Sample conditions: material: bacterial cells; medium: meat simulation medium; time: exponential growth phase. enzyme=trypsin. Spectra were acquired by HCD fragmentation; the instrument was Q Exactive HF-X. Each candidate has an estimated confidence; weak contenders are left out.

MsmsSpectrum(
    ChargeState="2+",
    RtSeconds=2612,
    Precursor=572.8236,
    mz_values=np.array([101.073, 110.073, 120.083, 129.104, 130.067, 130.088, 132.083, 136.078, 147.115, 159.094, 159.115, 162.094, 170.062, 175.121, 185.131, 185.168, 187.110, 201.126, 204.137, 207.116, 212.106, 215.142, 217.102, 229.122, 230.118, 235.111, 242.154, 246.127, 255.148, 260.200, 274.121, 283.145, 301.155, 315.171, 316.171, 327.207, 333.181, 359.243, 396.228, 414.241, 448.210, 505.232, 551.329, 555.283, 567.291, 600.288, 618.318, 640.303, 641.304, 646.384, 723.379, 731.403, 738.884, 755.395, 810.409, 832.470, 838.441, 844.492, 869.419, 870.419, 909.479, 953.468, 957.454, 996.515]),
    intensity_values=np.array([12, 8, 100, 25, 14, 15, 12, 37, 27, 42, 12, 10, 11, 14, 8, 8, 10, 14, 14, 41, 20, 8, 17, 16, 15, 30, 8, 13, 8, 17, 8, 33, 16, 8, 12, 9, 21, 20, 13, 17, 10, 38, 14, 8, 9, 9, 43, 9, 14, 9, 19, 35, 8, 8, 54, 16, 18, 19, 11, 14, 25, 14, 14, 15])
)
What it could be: {"GATALIIGN[Deamidated]EGK": "confident, 99%"}
Modifications: deamidation on N9; Precursor mass error: +16.7 ppm; Cleavages seen: 9 of 11; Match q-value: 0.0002; Observed mass: 1143.633 Da; Stretches of unproven order: G1-T3
Matched peaks: y6 (618.318) | y5 (505.232) | y7 (731.403) | b4-H2O (283.145) | y1 (147.115) | y1-H2O (129.104) | y3 (333.181) | b3-H2O (212.106) | y8 (844.492) | b5 (414.241) | b4 (301.155) | y1-NH3 (130.088) | b3 (230.118) | y2 (204.137) | b5-H2O (396.228) | a2 (101.073) | y4 (448.210) | y2-NH3 (187.110) | y3-H2O (315.171)